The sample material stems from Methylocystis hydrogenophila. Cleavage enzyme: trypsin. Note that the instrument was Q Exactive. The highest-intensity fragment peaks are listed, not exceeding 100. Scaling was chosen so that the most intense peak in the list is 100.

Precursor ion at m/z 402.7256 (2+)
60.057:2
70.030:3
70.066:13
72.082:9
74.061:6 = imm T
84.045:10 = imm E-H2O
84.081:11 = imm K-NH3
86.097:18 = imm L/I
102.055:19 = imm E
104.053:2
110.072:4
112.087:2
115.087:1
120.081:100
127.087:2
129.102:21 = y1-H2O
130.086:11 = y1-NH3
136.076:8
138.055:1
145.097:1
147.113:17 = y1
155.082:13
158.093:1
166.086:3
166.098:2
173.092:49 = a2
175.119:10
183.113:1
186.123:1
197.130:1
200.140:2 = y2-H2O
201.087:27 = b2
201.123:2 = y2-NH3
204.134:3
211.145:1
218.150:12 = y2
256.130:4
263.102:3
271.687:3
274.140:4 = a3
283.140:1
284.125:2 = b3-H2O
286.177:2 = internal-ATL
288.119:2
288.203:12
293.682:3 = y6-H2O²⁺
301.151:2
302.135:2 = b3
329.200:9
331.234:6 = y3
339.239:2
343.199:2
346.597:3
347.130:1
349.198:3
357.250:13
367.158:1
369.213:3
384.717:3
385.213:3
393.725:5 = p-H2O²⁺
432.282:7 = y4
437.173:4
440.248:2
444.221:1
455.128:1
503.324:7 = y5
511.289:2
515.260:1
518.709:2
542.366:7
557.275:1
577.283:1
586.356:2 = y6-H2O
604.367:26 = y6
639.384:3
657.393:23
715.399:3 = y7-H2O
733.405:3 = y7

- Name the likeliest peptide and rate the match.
  #1 AETATLAK	0.99

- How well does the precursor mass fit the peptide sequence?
  Taking 402.7267 as the calculated m/z, the error equals -2.8 ppm.